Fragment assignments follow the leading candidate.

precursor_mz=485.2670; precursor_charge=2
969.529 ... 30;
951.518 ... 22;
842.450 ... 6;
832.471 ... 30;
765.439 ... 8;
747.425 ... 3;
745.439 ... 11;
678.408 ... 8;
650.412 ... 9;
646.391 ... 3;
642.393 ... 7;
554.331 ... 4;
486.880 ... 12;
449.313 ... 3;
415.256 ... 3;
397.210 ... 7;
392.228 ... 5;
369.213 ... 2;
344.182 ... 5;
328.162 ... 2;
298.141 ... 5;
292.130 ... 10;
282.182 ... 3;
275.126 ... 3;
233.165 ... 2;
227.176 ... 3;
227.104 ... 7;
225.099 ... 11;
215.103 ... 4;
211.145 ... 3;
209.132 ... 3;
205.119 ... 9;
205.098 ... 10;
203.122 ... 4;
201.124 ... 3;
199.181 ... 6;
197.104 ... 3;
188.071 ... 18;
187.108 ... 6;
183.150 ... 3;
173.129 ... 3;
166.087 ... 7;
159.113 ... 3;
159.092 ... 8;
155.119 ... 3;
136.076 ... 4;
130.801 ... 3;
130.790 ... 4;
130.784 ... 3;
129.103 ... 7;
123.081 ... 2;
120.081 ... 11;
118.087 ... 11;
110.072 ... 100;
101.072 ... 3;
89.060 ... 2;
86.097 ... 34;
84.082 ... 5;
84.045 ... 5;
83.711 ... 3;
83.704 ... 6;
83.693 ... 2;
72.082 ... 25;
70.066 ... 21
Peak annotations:
y1 +W 205.10
y2 +S 292.13
y6 745.44
y7 +S 832.47
b2 +HS 225.10
b6 678.41
b7 +S 765.44
b7-H2O 747.43
a2 197.10
a6 650.41
prec 969.53
int(SL-CO) 173.13
int(SL) 201.12
immonium L/I 86.10
immonium H 110.07
immonium W 159.09
Interpretation: HSLRALSW
Probability correct: 98%
Modifications: none
Chemical formula: C44H68N14O11
Mass error: +0.3 ppm
Explained intensity: 49%
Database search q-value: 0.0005
Source protein: Protein orai-3 (ORAI3, Q9BRQ5)
Protein positions: 44-51
Protein's organism: Homo sapiens
Observed mass: 968.519 Da

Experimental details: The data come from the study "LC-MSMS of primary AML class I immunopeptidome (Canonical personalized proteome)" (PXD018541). The sample comes from Homo sapiens. The sample: material: leukemic blasts; clinical group: acute myeloid leukemia; extract: MHC class I peptides. Was there a digestion step? No, the peptides were measured without protease treatment. Recorded on Q Exactive HF.